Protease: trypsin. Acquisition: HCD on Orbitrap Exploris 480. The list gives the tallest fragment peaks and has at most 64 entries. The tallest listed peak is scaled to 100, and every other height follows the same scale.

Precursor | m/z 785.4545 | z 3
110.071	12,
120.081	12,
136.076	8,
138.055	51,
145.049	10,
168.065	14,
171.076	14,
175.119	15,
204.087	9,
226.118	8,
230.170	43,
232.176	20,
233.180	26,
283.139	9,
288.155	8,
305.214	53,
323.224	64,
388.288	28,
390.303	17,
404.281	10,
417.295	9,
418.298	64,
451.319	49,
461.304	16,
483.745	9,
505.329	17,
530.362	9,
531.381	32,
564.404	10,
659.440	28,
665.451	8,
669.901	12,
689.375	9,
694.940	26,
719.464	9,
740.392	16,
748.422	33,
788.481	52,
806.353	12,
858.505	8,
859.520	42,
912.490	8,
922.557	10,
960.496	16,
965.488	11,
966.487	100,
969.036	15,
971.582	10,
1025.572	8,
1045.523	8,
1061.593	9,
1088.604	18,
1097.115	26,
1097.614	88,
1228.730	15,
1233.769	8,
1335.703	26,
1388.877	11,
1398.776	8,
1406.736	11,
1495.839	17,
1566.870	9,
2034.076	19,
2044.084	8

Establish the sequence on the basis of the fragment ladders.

The precursor at m/z 785.4545 with charge 3+ has a neutral mass of 2353.342 Da.

For the y series, read from the C-terminus and start from water plus a proton (19.018):
y1 451.319: +432.301 = K(+304.21)
y3 740.392: +289.073 = a gap, perhaps C(+57.02) + E
y5 966.487: +226.095 = a gap, perhaps E + P
y6 1398.776: +432.289 = K(+304.21)
y7 1495.839: +97.063 = P
y8 1566.870: +71.031 = A
MH+ - last y ion: 787.48 = unidentified residues

The b ladder begins at 1.007 (a proton) and is read from the N-terminus:
b1 418.298: +417.291 = L/I with the terminal +304.21
b2 531.381: +113.083 = L/I
b3 659.440: +128.059 = Q
b4 788.481: +129.041 = E
b5 859.520: +71.039 = A
b7 1388.877: +529.357 = a gap, perhaps K(+304.21) + P

Together the steps give (tmtpro)-LLQEAPK(tmtpro)[226.095 Da][289.073 Da]K(tmtpro), with each open stretch written as its mass. Read L as L or I.

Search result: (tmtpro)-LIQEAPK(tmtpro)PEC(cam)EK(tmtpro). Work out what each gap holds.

The gap of 226.095 is PE, calculated 226.095.
The gap of 289.073 is C(cam)E, calculated 289.073.
Peptide mass: 2353.350 Da (calculated).

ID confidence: 0.99
Marked peaks:
966.49,y5
418.30,b1
305.21,intact tag
788.48,b4
451.32,y1
859.52,b5
748.42,y7²⁺
531.38,b2
659.44,b3
694.94,b7²⁺
1495.84,y7
390.30,a1
740.39,y3
969.04,y11²⁺
1388.88,b7
483.75,y5²⁺
1566.87,y8
1045.52,internal-PK(tmtpro)PEC(cam)E
1398.78,y6
912.49,y10²⁺